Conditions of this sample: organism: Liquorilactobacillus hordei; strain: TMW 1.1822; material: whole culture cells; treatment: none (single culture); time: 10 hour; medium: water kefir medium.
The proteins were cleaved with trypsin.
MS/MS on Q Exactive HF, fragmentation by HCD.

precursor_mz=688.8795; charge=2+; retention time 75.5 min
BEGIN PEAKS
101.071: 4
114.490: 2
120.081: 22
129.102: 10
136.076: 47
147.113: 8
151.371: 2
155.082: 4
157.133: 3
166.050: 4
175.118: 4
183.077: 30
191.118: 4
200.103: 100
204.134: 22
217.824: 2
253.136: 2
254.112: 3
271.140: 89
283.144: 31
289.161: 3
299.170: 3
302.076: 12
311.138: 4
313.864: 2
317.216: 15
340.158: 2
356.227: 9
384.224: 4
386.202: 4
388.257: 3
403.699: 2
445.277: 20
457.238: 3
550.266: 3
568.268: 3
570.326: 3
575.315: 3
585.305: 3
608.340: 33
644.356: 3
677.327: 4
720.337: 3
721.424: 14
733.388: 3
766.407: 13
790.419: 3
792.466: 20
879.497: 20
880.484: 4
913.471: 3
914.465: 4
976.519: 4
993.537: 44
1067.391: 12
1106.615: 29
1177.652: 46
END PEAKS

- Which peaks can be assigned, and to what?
  y1 +K (147.11), y2 +G (204.13), y3 +I (317.22), y4 +A (388.26), y5 +G (445.28), y6 +Y (608.34), y7 +I (721.42), y8 +A (792.47), y9 +S (879.50), y10 +N (993.54), y11 +L (1106.62), y12 +A (1177.65), b2 +AQ (200.10), b3 +A (271.14), b4 +L (384.22), b6 +NS (585.31), y1-H2O (129.10), y10-NH3 (976.52), y13-H2O 2+ (644.36), b2-NH3 (183.08), b3-NH3 (254.11), b6-NH3 (568.27), b9-H2O (914.47), a4 (356.23), int. ALN (299.17), int. ALNS (386.20), immonium Q (101.07), immonium Y (136.08)

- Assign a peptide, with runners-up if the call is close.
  {"AQALNSAIYGAIGK": "near certain, 99%"}